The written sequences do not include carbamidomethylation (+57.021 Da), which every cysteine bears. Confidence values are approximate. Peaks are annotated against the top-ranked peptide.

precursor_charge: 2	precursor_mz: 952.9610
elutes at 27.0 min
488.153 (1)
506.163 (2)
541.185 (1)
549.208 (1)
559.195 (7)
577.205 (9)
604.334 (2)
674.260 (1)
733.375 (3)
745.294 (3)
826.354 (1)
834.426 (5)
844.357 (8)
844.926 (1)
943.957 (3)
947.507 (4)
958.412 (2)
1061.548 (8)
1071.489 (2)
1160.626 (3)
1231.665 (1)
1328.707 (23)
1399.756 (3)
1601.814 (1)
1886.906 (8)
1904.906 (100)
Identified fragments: b(5)-H2O = 488.153, b(5) = 506.163, a(6) = 549.208, b(6)-H2O = 559.195, b(6) = 577.205, y(5) = 604.334, b(7) = 674.260, y(6) = 733.375, b(8) = 745.294, b(9)-H2O = 826.354, y(7) = 834.426, b(9) = 844.357, y(16)^2 = 844.926, parent-H2O^2 = 943.957, y(8) = 947.507, b(10) = 958.412, y(9) = 1061.548, b(11) = 1071.489, y(10) = 1160.626, y(11) = 1231.665, y(12) = 1328.707, y(13) = 1399.756, y(15) = 1601.814, parent = 1904.906
Interpretation: TDSSDAPAVNLTESTQIR
Confidence in the match: 99%
Alternative assignments: n/a
Modified residues: none | Formula: C77H129N23O33 | Monoisotopic mass: 1903.9123 Da | Error: -2.6 ppm | Intensity explained: 95% | From protein: NADH dehydrogenase [ubiquinone] iron-sulfur protein 4, mitochondrial (PDIGIT_LOCUS5568, A0A9W4UAA2) | Taxon: Periconia digitata | Measured neutral mass: 1903.907 Da

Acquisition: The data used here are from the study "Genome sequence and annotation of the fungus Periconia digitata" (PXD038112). The material is from Periconia digitata. Sample conditions: strain: Y3 (CNCM I-4278); material: mycelium. The digesting enzyme was trypsin. The measurements were made on timsTOF Pro.